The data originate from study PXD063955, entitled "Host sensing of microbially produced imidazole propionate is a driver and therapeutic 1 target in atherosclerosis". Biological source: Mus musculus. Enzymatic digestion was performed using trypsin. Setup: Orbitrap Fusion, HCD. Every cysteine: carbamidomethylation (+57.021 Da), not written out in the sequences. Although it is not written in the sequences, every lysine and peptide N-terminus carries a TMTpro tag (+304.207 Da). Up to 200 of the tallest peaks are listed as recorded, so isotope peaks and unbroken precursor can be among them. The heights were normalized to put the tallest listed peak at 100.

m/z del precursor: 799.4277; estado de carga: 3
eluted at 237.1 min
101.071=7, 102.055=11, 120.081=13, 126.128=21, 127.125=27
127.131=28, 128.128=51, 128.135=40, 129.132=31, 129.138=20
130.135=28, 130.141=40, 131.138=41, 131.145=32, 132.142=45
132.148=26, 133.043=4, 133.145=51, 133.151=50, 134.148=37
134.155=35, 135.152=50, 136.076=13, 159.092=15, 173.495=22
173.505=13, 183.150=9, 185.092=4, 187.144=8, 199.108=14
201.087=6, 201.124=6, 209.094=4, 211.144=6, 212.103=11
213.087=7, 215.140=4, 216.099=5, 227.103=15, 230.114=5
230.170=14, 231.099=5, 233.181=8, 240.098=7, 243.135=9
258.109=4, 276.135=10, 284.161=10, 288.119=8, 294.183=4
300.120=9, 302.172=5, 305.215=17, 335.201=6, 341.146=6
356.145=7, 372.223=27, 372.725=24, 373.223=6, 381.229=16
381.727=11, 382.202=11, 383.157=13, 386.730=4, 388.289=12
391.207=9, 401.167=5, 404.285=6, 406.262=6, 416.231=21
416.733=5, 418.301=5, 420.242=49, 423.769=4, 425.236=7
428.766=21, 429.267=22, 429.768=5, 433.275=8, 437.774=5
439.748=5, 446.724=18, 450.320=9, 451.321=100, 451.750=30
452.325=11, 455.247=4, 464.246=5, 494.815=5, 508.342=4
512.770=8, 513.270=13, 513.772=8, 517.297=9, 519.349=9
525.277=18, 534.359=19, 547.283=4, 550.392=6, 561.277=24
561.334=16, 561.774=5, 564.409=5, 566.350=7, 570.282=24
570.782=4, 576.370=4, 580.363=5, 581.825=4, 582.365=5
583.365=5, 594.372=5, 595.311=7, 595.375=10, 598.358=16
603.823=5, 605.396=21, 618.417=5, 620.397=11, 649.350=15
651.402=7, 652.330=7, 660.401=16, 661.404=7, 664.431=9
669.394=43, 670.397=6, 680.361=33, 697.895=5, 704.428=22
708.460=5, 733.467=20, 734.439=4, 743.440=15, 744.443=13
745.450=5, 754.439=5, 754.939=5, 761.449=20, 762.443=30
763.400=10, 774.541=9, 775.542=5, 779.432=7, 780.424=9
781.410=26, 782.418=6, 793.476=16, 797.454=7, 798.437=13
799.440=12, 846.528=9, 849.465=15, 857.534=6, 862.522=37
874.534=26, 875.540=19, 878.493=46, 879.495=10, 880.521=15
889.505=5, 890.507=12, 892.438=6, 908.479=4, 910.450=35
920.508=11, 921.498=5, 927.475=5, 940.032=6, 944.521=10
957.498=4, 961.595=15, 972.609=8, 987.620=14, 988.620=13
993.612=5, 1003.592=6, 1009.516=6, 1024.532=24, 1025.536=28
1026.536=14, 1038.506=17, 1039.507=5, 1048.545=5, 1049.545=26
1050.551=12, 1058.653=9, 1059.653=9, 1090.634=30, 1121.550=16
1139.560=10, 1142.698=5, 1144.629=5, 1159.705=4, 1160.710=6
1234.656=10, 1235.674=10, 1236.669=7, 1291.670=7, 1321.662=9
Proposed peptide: DPYTEQTISLFQAM[Oxidation]K
ID confidence: 0.99
PTMs: oxidation on M14 | Molecular formula: C95[13C]14H172N20[15N]4O33S | Calculated mass: 2395.2590 Da | Precursor error: +0.9 ppm | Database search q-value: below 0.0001 | Source protein: Plectin (Plec, Q9QXS1) | Location: 3917-3931 | Residues whose order the peaks leave open: S9-L10
Assigned peaks:
* 101.071 = Q immonium
* 102.055 = E immonium
* 120.081 = F immonium
* 126.128 = reporter ion
* 127.125 = reporter ion
* 127.131 = reporter ion
* 128.128 = reporter ion
* 128.135 = reporter ion
* 129.132 = reporter ion
* 129.138 = reporter ion
* 130.135 = reporter ion
* 130.141 = reporter ion
* 131.138 = reporter ion
* 131.145 = reporter ion
* 132.142 = reporter ion
* 132.148 = reporter ion
* 133.145 = reporter ion
* 133.151 = reporter ion
* 134.148 = reporter ion
* 134.155 = reporter ion
* 135.152 = reporter ion
* 136.076 = Y immonium
* 284.161 = internal TIS-H2O
* 302.172 = internal TIS
* 305.215 = intact tag
* 335.201 = y3^2
* 420.242 = b1
* 451.321 = y1
* 452.325 = y1 isotope
* 517.297 = b2
* 534.359 = y2-CH4SO
* 598.358 = y2
* 605.396 = y3-CH4SO
* 669.394 = y3
* 670.397 = y3 isotope
* 680.361 = b3
* 763.400 = b4-H2O
* 780.424 = y4-NH3
* 781.410 = b4
* 782.418 = b4 isotope
* 797.454 = y4
* 880.521 = y5-CH4SO
* 892.438 = b5-H2O
* 910.450 = b5
* 944.521 = y5
* 993.612 = y6-CH4SO
* 1038.506 = b6
* 1039.507 = b6 isotope
* 1121.550 = b7-H2O
* 1139.560 = b7
* 1144.629 = y7
* 1321.662 = b9-H2O
Likely also present: TITLEVEPSDTIENVK/3 at m/z 799.45, with b2 519.349, y2 550.392, b3 620.397, y3 664.431, y4 793.476, b5 862.522, b6 961.595, b7 1090.634